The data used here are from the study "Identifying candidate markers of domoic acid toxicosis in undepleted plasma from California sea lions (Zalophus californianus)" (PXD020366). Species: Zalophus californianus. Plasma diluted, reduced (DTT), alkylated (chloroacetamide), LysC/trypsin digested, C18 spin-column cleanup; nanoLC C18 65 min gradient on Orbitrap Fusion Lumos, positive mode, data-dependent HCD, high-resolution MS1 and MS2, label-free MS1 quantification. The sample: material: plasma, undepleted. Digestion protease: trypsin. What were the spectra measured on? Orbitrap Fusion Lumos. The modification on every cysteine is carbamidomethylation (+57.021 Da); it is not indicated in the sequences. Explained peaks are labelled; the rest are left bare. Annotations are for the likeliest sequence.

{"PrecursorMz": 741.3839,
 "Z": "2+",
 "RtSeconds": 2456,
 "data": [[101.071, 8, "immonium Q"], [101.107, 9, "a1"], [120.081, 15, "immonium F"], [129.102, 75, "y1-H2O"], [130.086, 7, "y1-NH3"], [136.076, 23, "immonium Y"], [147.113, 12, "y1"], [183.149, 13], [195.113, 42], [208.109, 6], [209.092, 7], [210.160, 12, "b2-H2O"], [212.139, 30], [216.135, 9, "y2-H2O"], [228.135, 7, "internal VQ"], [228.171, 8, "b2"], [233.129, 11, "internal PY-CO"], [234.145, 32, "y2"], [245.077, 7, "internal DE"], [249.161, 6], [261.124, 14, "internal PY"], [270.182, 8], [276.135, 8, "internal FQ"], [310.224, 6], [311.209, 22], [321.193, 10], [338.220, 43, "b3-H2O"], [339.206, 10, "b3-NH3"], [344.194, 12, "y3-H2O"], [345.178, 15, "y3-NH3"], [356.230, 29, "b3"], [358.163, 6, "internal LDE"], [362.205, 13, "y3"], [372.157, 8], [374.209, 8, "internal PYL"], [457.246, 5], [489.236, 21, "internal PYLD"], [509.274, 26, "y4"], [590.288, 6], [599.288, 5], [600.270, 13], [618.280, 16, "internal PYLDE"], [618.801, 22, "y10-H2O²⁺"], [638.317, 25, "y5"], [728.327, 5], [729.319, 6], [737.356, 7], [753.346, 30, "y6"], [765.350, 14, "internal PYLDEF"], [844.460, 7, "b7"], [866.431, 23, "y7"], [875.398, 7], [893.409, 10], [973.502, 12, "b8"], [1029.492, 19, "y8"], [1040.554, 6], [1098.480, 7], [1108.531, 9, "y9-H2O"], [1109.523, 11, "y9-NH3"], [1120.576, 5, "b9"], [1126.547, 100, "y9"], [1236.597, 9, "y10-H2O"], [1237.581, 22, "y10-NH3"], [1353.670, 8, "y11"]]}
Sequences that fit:
- KVQPYLDEFQSK: firm
PTMs: none
Mass error: -2.0 ppm
Matched intensity: 77%
From protein: Apolipoprotein A-I (APOA1, A0A6J2BWZ3)
Organism: Zalophus californianus
Neutral mass: 1480.753 Da
Order taken from the database: none